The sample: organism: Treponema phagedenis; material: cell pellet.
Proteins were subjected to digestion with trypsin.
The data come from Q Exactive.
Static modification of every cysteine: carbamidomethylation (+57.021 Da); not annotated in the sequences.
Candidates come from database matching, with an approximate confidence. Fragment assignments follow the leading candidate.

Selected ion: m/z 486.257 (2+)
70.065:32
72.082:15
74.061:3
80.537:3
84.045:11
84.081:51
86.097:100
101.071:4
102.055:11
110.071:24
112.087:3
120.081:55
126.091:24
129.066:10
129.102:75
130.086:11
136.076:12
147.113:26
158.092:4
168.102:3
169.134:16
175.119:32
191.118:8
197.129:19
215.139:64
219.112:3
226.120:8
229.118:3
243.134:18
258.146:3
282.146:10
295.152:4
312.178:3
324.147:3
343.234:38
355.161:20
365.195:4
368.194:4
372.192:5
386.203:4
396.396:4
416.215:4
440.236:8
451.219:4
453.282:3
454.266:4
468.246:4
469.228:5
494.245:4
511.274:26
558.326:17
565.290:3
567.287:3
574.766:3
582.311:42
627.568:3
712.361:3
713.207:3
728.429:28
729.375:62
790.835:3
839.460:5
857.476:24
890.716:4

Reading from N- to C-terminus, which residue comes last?
Arginine, R.

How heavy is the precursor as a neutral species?
It comes to 970.499 Da, via (m/z − 1.00728) × 2.

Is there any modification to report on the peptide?
Negative.

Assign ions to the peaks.
imm E-18 84.045, imm L/I 86.097, imm Q 101.071, a1 102.055, imm H 110.071, imm R-17 112.087, imm F 120.081, y1-17 158.092, y1 175.119, internal FA-28 191.118, a2 215.139, internal FA 219.112, b2 243.134, y2-17 295.152, y2 312.178, y6^2+ 365.195, b3-18 372.192, y3 440.236, y4-17 494.245, y4 511.274, y5-17 565.290, y5 582.311, y6 729.375

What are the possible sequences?
1) EIFAAQHR, secure, 99%

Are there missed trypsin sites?
The peptide contains none.

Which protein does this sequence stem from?
Cytidylate kinase-like family protein (TPHV1_190048, A0A0B7GXU6, Treponema phagedenis), residues 109 to 116; it is shared, with other genes numbering 1.